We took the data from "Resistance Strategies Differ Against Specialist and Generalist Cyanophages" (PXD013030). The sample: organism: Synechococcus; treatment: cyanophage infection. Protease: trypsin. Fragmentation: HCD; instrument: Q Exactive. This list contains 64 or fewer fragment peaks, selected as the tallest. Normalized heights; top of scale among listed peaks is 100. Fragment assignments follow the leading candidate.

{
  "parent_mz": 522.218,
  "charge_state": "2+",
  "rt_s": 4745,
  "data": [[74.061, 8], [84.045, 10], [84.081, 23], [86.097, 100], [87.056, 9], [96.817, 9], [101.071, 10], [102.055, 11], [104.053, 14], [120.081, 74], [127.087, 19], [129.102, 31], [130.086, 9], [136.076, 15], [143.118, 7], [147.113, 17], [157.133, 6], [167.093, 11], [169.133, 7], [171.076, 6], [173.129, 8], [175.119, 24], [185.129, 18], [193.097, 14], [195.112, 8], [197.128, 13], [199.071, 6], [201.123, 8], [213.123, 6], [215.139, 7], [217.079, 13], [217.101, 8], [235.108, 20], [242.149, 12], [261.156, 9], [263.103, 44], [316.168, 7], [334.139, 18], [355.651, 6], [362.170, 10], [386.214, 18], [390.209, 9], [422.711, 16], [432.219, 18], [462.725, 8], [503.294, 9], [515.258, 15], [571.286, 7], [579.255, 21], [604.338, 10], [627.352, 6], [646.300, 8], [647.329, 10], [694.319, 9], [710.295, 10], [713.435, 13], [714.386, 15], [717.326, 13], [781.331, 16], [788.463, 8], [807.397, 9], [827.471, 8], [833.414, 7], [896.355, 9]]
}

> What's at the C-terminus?
Arginine (R).

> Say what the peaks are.
175.119	y(1) +R
432.219	y(4) +AAD
579.255	y(5) +M[+15.9949]
710.295	y(6) +M
355.651	y(6)++
781.331	y(7) +A
896.355	y(8) +D
263.103	b(2) +FD
334.139	b(3) +A
515.258	y(5)-CH4SO
646.300	y(6)-CH4SO
235.108	a(2)
104.053	imm. M
120.081	imm. F

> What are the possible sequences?
FDAMM[+15.9949]AADR
P(correct): 98%
Alternative assignments: none in contention
Probably mixed in: TDLSQIPNR [z=2] - y(3) 386.214, y(5) 627.352, y(6) 714.386, y(7) 827.471